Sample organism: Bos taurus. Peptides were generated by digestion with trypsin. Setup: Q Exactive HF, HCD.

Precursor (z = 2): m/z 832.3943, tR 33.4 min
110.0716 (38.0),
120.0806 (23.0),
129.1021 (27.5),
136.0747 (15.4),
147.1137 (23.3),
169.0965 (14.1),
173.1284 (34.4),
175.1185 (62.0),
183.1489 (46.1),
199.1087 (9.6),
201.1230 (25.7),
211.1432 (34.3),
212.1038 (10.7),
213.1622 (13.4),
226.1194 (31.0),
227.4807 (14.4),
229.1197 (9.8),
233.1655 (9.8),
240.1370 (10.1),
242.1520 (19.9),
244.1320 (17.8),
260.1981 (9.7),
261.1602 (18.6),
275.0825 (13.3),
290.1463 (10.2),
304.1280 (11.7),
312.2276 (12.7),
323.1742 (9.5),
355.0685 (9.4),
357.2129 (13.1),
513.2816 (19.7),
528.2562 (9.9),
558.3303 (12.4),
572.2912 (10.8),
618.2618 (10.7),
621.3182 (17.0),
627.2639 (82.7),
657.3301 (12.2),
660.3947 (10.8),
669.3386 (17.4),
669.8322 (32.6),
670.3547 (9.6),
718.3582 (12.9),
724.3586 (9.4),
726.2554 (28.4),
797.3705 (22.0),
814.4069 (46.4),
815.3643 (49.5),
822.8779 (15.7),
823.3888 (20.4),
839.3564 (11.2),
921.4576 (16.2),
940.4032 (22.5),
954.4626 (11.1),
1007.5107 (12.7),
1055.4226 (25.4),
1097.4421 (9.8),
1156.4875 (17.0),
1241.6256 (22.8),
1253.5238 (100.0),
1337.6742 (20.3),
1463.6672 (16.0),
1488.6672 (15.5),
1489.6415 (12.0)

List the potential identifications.
TVPLPTDTLGC[Carbamidomethyl]SC[Carbamidomethyl]SR
Confidence in the match: 0.99
Could also be: none

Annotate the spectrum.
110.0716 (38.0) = ?,
120.0806 (23.0) = ?,
129.1021 (27.5) = ?,
136.0747 (15.4) = ?,
147.1137 (23.3) = ?,
169.0965 (14.1) = ?,
173.1284 (34.4) = a2,
175.1185 (62.0) = y1,
183.1489 (46.1) = ?,
199.1087 (9.6) = ?,
201.1230 (25.7) = b2,
211.1432 (34.3) = ?,
212.1038 (10.7) = ?,
213.1622 (13.4) = ?,
226.1194 (31.0) = ?,
227.4807 (14.4) = ?,
229.1197 (9.8) = ?,
233.1655 (9.8) = ?,
240.1370 (10.1) = ?,
242.1520 (19.9) = ?,
244.1320 (17.8) = ?,
260.1981 (9.7) = ?,
261.1602 (18.6) = ?,
275.0825 (13.3) = ?,
290.1463 (10.2) = ?,
304.1280 (11.7) = ?,
312.2276 (12.7) = ?,
323.1742 (9.5) = ?,
355.0685 (9.4) = ?,
357.2129 (13.1) = ?,
513.2816 (19.7) = ?,
528.2562 (9.9) = ?,
558.3303 (12.4) = ?,
572.2912 (10.8) = ?,
618.2618 (10.7) = y11-H2O++,
621.3182 (17.0) = ?,
627.2639 (82.7) = y11++,
657.3301 (12.2) = ?,
660.3947 (10.8) = ?,
669.3386 (17.4) = ?,
669.8322 (32.6) = ?,
670.3547 (9.6) = ?,
718.3582 (12.9) = ?,
724.3586 (9.4) = ?,
726.2554 (28.4) = y6,
797.3705 (22.0) = ?,
814.4069 (46.4) = ?,
815.3643 (49.5) = ?,
822.8779 (15.7) = ?,
823.3888 (20.4) = prec-H2O++,
839.3564 (11.2) = y7,
921.4576 (16.2) = ?,
940.4032 (22.5) = y8,
954.4626 (11.1) = ?,
1007.5107 (12.7) = ?,
1055.4226 (25.4) = y9,
1097.4421 (9.8) = ?,
1156.4875 (17.0) = y10,
1241.6256 (22.8) = ?,
1253.5238 (100.0) = y11,
1337.6742 (20.3) = ?,
1463.6672 (16.0) = y13,
1488.6672 (15.5) = ?,
1489.6415 (12.0) = b14

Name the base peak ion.
The ion y11 accounts for m/z 1253.5238: the last 11 residues (PTDTLGCSCSR), charge 1+.